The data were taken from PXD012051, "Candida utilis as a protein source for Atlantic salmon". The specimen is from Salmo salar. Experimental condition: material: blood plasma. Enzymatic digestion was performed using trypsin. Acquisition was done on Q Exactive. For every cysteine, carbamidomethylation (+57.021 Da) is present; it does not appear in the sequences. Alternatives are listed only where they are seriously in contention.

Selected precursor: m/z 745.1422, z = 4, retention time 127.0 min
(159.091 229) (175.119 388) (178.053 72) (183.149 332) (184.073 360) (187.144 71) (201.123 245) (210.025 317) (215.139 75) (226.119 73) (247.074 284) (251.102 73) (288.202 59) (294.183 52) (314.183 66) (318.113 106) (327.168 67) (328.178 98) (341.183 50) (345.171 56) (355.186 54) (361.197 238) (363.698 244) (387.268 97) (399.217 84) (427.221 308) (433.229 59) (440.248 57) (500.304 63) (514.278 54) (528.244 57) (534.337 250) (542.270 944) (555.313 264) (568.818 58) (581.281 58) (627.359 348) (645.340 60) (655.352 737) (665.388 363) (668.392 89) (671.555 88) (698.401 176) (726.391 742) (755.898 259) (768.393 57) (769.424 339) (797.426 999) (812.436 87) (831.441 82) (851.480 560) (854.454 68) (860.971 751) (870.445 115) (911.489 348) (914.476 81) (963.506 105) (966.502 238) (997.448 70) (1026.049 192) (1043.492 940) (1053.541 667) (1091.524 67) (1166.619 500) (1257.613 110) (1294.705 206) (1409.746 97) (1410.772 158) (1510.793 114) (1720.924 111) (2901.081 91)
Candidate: RAAENIAAMDLTPITDKLSDSVMFVLR
Confidence in the match: almost certain
Alternative assignments: nothing close
Theoretical neutral mass: 2976.5413 Da
Mass error: -0.5 ppm
Explained intensity: 74%
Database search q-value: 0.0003
Protein's organism: Salmo salar
Precursor neutral mass: 2976.540 Da
Order not shown by the fragments: R1-N5, M9-D10, S21-V22
What each peak is: 797.426 = b8+, 542.270 = b5+, 1043.492 = b10+, 860.971 = y15++, 726.391 = b7+, 655.352 = b6+, 1053.541 = y9+, 851.480 = y7+, 1166.619 = y10+, 175.119 = y1+, 665.388 = y5+, 627.359 = a6+, 911.489 = y16++, 427.221 = int DLTP, 247.074 = int MD, 555.313 = int PITDK, 755.898 = y13++, 534.337 = y4+, 201.123 = int LS, 363.698 = b7++, 966.502 = y8+, 1294.705 = y11+, 1510.793 = y13+, 1720.924 = y15+, 1257.613 = b12+, 318.113 = int AMD, 328.178 = b6++, 1409.746 = y12+, 387.268 = y3+, 668.392 = int PITDKL, 812.436 = y14++, 399.217 = b8++, 215.139 = int LT, 187.144 = int LT-CO, 288.202 = y2+, 355.186 = b7-NH3++